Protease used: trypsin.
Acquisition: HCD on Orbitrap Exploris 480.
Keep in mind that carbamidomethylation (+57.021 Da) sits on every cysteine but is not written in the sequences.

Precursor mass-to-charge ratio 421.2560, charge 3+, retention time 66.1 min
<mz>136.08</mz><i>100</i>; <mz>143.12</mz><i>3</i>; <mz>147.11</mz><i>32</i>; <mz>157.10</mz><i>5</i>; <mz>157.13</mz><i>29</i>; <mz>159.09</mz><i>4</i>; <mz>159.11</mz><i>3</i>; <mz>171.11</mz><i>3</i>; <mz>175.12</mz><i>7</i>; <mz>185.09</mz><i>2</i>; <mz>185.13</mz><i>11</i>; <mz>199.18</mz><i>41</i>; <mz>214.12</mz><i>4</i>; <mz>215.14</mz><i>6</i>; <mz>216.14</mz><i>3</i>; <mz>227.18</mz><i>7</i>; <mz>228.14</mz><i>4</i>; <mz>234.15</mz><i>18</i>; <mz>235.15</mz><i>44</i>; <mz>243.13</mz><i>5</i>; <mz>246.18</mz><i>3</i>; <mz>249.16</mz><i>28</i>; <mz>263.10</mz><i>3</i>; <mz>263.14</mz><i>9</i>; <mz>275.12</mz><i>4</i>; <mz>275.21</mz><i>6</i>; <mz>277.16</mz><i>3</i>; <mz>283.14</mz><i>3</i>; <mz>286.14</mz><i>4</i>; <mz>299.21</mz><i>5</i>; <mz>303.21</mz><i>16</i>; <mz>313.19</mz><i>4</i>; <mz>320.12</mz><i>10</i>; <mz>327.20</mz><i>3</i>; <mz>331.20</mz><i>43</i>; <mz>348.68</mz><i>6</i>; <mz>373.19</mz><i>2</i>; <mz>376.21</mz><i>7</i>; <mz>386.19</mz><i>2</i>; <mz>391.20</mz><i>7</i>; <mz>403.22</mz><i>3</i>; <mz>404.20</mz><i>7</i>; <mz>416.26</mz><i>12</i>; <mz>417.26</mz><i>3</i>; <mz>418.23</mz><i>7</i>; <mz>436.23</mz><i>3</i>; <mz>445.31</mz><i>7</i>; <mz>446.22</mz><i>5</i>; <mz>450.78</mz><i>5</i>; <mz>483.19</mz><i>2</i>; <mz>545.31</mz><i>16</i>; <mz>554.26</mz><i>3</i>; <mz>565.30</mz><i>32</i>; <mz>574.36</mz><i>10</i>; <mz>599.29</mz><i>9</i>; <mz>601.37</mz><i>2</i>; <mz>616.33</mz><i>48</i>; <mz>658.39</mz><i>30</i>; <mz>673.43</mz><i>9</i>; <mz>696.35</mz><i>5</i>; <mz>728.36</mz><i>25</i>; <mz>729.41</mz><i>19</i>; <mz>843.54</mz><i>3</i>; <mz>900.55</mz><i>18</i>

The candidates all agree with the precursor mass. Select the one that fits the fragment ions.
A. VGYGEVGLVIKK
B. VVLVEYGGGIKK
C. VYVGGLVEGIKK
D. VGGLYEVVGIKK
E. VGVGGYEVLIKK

Answer: C

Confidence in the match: 0.99
Ions assigned: 136.08 = imm. Y; 147.11 = y1; 214.12 = int VGG; 228.14 = int GGL; 235.15 = a2; 263.14 = b2; 275.21 = y2; 286.14 = int VEG; 299.21 = int GIK; 327.20 = int VGGL; 445.31 = y4; 450.78 = y9 2+; 574.36 = y5; 673.43 = y6; 843.54 = y8; 900.55 = y9